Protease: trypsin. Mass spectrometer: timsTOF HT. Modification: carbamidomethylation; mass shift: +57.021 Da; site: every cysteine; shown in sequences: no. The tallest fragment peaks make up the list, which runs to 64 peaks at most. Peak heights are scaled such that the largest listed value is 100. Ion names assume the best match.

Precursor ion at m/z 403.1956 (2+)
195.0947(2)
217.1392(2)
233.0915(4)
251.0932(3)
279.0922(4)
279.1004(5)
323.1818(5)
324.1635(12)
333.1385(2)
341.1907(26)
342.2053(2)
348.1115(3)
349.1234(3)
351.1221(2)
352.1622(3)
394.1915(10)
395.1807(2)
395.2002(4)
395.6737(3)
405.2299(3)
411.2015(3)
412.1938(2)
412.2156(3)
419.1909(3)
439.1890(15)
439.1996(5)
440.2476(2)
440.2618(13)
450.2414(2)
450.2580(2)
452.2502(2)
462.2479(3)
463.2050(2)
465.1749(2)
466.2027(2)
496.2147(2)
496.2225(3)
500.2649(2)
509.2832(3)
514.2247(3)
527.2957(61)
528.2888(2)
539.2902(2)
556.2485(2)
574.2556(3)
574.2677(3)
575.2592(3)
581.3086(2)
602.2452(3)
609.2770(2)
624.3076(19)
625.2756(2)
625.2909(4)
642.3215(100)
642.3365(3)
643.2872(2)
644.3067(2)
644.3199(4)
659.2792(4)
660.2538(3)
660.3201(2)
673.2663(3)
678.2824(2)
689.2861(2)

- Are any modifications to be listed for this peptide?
  No, nothing to report.

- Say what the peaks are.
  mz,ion
279.1004,b2
323.1818,y3-18
324.1635,y3-17
341.1907,y3
394.1915,p-18(2+)
440.2618,y4
509.2832,y5-18
527.2957,y5
624.3076,y6-18
625.2909,y6-17
642.3215,y6
659.2792,b6

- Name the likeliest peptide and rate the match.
  YDSVHGK - 0.99

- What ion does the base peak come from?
  The peak at m/z 642.3215 is the ion y6, which here means the last 6 residues (DSVHGK), charge 1+.